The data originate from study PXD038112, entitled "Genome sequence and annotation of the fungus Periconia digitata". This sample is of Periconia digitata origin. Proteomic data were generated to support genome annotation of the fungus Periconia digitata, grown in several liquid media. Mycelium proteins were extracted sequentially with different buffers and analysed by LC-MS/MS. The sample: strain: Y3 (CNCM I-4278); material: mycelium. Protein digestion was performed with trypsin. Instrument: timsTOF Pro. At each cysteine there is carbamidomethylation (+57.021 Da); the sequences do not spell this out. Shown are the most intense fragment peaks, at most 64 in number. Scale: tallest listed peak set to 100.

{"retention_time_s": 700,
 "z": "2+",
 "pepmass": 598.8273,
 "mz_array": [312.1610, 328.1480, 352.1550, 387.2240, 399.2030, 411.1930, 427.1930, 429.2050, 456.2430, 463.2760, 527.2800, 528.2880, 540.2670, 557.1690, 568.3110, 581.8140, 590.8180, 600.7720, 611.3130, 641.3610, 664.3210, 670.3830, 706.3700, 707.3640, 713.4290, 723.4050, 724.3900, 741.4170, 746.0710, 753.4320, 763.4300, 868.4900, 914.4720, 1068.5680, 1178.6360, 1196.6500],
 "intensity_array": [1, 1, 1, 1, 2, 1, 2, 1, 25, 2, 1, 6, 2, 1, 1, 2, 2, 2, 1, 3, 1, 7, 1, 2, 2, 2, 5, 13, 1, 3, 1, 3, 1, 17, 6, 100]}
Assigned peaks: parent (1196.6500), y4 (456.2430), y10 (1068.5680), b7 (741.4170), b6 (670.3830), b7-NH3 (724.3900), b4-NH3 (427.1930), a7 (713.4290), b5-NH3 (540.2670), b7-H2O (723.4050), SNNL internal (429.2050), b3-H2O (312.1610), y5 (527.2800)
First choice: KSNNLLAPPDK
Confidence in the match: probable
Not ruled out: n/a
PTMs: none
Calculated monoisotopic mass: 1195.6561 Da
Error: -13.4 ppm
Share of listed intensity explained: 79%
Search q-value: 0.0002
Taxon: Periconia digitata
Precursor neutral mass: 1195.640 Da
Residues the ladder does not order: S2-L6, P8-K11